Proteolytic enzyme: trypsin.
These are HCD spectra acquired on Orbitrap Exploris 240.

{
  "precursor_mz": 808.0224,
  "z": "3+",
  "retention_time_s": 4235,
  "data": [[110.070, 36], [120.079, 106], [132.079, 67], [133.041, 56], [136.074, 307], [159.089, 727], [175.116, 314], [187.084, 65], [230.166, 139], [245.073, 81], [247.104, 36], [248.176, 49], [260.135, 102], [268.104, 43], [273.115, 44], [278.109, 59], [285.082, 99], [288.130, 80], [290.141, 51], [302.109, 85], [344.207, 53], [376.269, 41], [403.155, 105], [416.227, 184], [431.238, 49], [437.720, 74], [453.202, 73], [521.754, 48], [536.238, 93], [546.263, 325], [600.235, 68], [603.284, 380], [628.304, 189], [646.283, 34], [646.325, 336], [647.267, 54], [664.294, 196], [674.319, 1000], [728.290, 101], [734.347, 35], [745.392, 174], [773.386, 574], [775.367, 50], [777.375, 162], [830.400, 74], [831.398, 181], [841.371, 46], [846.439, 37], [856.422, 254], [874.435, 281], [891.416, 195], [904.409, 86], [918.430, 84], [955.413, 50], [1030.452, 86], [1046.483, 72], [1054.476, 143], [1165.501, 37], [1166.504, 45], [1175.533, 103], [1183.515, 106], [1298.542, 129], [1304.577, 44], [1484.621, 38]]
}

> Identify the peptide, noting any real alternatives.
[+229.1629]-NSDGAVTWDEYNIQM[+15.9949]YDR (confidence 99%)

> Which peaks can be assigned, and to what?
136.074 imm(Y); 159.089 imm(W); 175.116 y1; 230.166 intact tag; 245.073 int DE; 260.135 int TW-CO; 273.115 y2-NH3; 278.109 int YN; 288.130 int TW; 290.141 y2; 302.109 int WD; 344.207 b1; 403.155 int TWD; 431.238 b2; 453.202 y3; 536.238 y4-CH4SO; 546.263 b3; 600.235 y4; 603.284 b4; 646.325 a5; 664.294 y5-CH4SO; 674.319 b5; 728.290 y5; 745.392 a6; 773.386 b6; 777.375 y6-CH4SO; 841.371 y6; 846.439 a7; 856.422 b7-H2O; 874.435 b7; 891.416 y7-CH4SO; 955.413 y7; 1054.476 y8-CH4SO; 1175.533 b9; 1183.515 y9-CH4SO; 1298.542 y10-CH4SO; 1304.577 b10; 1484.621 y11-CH4SO

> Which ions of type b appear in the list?
b1, b2, b3, b4, b5, b6, b7, b9 and b10.

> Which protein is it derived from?
Reticulocalbin-2 (Rcn2, Q8BP92), residues 115 to 132.